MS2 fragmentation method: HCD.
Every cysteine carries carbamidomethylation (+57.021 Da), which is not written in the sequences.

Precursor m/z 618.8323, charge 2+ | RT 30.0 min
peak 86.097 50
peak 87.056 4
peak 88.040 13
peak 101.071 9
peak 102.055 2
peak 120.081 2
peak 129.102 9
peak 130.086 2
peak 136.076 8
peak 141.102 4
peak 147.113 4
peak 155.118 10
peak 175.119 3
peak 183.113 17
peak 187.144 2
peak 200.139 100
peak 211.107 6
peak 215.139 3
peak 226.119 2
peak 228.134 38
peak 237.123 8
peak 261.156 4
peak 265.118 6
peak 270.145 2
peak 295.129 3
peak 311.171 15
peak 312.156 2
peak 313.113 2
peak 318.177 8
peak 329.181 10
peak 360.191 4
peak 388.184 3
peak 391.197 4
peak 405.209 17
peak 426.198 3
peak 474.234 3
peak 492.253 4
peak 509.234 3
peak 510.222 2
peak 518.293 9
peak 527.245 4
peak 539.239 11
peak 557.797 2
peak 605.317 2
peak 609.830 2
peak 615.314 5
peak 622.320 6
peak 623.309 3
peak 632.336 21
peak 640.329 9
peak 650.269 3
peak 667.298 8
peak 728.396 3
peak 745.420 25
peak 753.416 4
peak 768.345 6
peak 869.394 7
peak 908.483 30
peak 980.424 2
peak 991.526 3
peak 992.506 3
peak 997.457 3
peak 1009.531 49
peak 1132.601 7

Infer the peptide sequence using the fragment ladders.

A precursor at m/z 618.8323 with charge 2+ means a neutral mass of 1235.650 Da.

In the y series, reading runs from the C-terminus and begins at water plus a proton (19.018):
y1 147.113: +128.095 = K
y2 261.156: +114.043 = N
y3 318.177: +57.021 = G
y4 405.209: +87.032 = S
y5 518.293: +113.084 = L/I
y6 632.336: +114.043 = N
y7 745.420: +113.084 = L/I
y8 908.483: +163.063 = Y
y9 1009.531: +101.048 = T
Whole peptide (MH+) minus the last y ion: 227.13 = tentatively A + R, or L/I + N, or Q + V, order unknown

b series read N-terminus first; origin at a proton (1.007):
b2 228.134: +227.127 = tentatively A + R, or L/I + N, or Q + V, order unknown
b3 329.181: +101.047 = T

These steps get as far as [gap 227.127]TYLNLSGNK, leaving the gaps open. L stands for leucine or isoleucine, which have the same mass.

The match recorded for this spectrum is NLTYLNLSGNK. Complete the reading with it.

The gap of 227.127 is NL, calculated 227.127.
Total: 1235.651 Da calculated, 1235.650 Da from the precursor.

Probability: 0.99
Fragment ions: 86.097 Imm-L/I | 87.056 a1 | 129.102 y1-H2O | 130.086 y1-NH3 | 136.076 Imm-Y | 147.113 y1 | 187.144 internal LT-CO | 200.139 a2 | 211.107 b2-NH3 | 215.139 internal LT | 228.134 b2 | 237.123 internal TY-CO | 261.156 y2 | 265.118 internal TY | 311.171 b3-H2O | 312.156 b3-NH3 | 318.177 y3 | 329.181 b3 | 388.184 y4-NH3 | 391.197 internal YLN | 405.209 y4 | 474.234 b4-H2O | 518.293 y5 | 609.830 parent-H2O²⁺ | 615.314 y6-NH3 | 632.336 y6 | 728.396 y7-NH3 | 745.420 y7 | 908.483 y8 | 991.526 y9-H2O | 992.506 y9-NH3 | 1009.531 y9